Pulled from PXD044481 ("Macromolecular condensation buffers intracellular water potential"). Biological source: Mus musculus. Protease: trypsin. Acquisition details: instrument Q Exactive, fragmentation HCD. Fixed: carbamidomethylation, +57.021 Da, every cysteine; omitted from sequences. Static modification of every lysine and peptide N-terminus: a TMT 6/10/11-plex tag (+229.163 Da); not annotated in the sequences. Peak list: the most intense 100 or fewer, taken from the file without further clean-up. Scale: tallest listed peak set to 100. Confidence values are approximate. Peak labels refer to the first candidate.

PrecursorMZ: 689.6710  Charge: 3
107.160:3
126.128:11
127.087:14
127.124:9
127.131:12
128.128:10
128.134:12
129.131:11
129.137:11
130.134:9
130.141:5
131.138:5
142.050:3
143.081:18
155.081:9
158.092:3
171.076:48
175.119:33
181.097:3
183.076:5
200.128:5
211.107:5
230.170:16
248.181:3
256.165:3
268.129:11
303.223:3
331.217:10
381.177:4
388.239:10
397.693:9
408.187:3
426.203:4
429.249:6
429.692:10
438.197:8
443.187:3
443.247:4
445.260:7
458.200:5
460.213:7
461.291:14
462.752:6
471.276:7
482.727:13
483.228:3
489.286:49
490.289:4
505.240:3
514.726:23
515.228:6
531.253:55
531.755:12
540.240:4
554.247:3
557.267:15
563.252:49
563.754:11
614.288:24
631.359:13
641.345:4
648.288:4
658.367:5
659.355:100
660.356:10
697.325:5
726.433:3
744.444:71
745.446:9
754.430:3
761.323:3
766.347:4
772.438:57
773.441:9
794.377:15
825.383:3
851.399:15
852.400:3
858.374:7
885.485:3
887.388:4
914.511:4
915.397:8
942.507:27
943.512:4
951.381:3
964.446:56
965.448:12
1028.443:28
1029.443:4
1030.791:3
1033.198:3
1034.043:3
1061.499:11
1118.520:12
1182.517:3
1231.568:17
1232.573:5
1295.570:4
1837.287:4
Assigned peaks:
175.119,y1
460.213,y4
557.267,y5
614.288,y6
761.323,y7
858.374,y8
429.692,y8(2+)
915.397,y9
458.200,y9(2+)
1028.443,y10
514.726,y10(2+)
563.252,y11(2+)
1182.517,y12
1295.570,y13
648.288,y13(2+)
331.217,b1
388.239,b2
489.286,b3
659.355,b5
772.438,b6
885.485,b7
942.507,b8
158.092,y1-NH3
443.187,y4-NH3
540.240,y5-NH3
697.325,y7-CH4SO
794.377,y8-CH4SO
397.693,y8-CH4SO(2+)
851.399,y9-CH4SO
426.203,y9-CH4SO(2+)
964.446,y10-CH4SO
482.727,y10-CH4SO(2+)
1061.499,y11-CH4SO
531.253,y11-CH4SO(2+)
554.247,y11-H2O(2+)
1118.520,y12-CH4SO
1231.568,y13-CH4SO
471.276,b3-H2O
641.345,b5-H2O
754.430,b6-H2O
303.223,a1
461.291,a3
631.359,a5
744.444,a6
914.511,a8
127.087,internal-GP-CO
143.081,internal-P[Oxidation]G-CO
155.081,internal-GP
171.076,internal-P[Oxidation]G
211.107,internal-PP[Oxidation]
268.129,internal-P[Oxidation]GP
381.177,internal-P[Oxidation]GPP[Oxidation]
438.197,internal-P[Oxidation]GPP[Oxidation]G
230.170,whole tag
126.128,reporter ion
127.124,reporter ion
127.131,reporter ion
128.128,reporter ion
128.134,reporter ion
129.131,reporter ion
129.137,reporter ion
130.134,reporter ion
130.141,reporter ion
131.138,reporter ion
483.228,y10-CH4SO(2+) iso1
490.289,b3 iso1
515.228,y10(2+) iso1
531.755,y11-CH4SO(2+) iso1
563.754,y11(2+) iso1
660.356,b5 iso1
745.446,a6 iso1
773.441,b6 iso1
852.400,y9-CH4SO iso1
943.512,b8 iso1
965.448,y10-CH4SO iso1
1029.443,y10 iso1
1232.573,y13-CH4SO iso1
Possible sequences:
1) TGTP[Oxidation]GLP[Oxidation]GPP[Oxidation]GPM[Oxidation]GPP[Oxidation]GDR - 75%
Observed mass: 2065.991 Da